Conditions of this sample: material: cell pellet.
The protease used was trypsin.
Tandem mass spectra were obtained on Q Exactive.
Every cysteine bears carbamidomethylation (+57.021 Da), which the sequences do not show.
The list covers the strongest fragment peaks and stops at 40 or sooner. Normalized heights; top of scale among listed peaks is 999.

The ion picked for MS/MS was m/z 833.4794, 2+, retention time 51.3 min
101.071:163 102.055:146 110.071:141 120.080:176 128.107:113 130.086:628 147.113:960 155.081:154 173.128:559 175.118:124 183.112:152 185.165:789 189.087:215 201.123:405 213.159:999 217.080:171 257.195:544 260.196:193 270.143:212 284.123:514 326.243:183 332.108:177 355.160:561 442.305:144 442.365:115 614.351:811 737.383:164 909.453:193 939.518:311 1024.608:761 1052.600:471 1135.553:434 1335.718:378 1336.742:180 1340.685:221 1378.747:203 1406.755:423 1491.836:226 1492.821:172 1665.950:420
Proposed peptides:
- VIIIGDRDGIPGEAIK (confidence 0.90)
Mods: none | Theoretical neutral mass: 1664.9461 Da | Error: -1.1 ppm | Share of listed intensity explained: 63% | Bond coverage: 7 of 15 | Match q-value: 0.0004
Peak assignments:
101.071 163 none
102.055 146 imm(E)
110.071 141 none
120.080 176 none
128.107 113 none
130.086 628 y1-NH3
147.113 960 y1
155.081 154 internal-PG
173.128 559 none
175.118 124 none
183.112 152 none
185.165 789 a2
189.087 215 none
201.123 405 none
213.159 999 b2
217.080 171 none
257.195 544 none
260.196 193 y2
270.143 212 none
284.123 514 internal-PGE
326.243 183 b3
332.108 177 none
355.160 561 internal-PGEA
442.305 144 none
442.365 115 none
614.351 811 y6
737.383 164 none
909.453 193 none
939.518 311 b9
1024.608 761 a10
1052.600 471 b10
1135.553 434 none
1335.718 378 b13
1336.742 180 none
1340.685 221 none
1378.747 203 none
1406.755 423 b14
1491.836 226 none
1492.821 172 none
1665.950 420 prec